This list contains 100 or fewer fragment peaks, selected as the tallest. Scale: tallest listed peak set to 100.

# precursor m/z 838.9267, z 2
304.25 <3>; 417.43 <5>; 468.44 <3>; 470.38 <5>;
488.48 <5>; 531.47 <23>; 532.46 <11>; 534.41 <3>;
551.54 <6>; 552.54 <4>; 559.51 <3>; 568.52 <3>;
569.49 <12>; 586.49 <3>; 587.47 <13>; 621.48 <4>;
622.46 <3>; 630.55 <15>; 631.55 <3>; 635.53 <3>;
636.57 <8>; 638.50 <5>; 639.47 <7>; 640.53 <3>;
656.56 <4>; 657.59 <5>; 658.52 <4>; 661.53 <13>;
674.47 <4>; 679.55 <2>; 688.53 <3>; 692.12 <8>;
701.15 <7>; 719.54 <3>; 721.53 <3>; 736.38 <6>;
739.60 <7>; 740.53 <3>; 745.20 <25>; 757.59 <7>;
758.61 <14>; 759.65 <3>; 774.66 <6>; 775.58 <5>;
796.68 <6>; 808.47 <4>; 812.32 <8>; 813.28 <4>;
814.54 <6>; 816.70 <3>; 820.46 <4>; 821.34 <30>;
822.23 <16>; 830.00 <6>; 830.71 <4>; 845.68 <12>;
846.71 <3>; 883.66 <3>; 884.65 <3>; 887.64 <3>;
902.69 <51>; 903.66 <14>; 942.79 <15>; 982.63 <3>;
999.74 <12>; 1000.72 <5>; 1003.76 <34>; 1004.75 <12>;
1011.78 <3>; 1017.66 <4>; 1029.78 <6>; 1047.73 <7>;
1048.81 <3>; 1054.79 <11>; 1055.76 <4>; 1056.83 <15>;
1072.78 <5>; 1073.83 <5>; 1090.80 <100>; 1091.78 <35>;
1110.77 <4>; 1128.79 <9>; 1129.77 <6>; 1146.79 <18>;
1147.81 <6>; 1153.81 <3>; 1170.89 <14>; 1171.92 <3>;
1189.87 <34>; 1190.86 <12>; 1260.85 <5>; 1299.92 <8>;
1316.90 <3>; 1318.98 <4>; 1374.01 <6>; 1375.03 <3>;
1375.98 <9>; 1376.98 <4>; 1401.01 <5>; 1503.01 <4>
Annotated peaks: y3 +LER at 417.43; y4 +N at 531.47; y5 +V at 630.55; y6 +Q at 758.61; y7 +S at 845.68; y8 +G at 902.69; y9 +T at 1003.76; y10 +S at 1090.80; y11 +V at 1189.87; y13 +GE at 1375.98; y13^2 at 688.53; y14^2 +L at 745.20; b5 at 488.48; b6 +V at 587.47; b7 +S at 674.47; b11 at 1047.73; b12 +V at 1146.79; b13 +N at 1260.85; b14 +L at 1374.01; b15 +E at 1503.01; y8-18 at 884.65; y10-18 at 1072.78; b5-18 at 470.38; b6-18 at 569.49; b7-18 at 656.56; b8-18 at 757.59; b9-18 at 814.54; b11-18 at 1029.78; b12-18 at 1128.79; a6 at 559.51; y5 M+1 at 631.55; y6 M+1 at 759.65; y7 M+1 at 846.71; y8 M+1 at 903.66; y9 M+1 at 1004.75; b11 M+1 at 1048.81; y10 M+1 at 1091.78; b12 M+1 at 1147.81; y11 M+1 at 1190.86; b14 M+1 at 1375.03; y13 M+1 at 1376.98
Possible sequences:
1. TSLGEVSTGSQVNLER (prob. 99%)
Mods: none
Molecular formula: C68H117N21O28
Calculated mass: 1675.8377 Da
Cleavages seen: 13 of 15
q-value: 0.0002
Precursor neutral mass: 1675.839 Da
Order not fixed by the main ion series: T1-S2, G4-E5

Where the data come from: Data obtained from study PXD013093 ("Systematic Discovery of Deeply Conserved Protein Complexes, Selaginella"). The sample under study is from Selaginella moellendorffii. The sample: run type: fraction series; material: green tissue; extract: native protein extract, size exclusion chromatography; fraction: SEC fraction 23. Digestion protease: trypsin. Mass spectrometer: Orbitrap Fusion Lumos. Fragment m/z values are accurate only to about 0.5.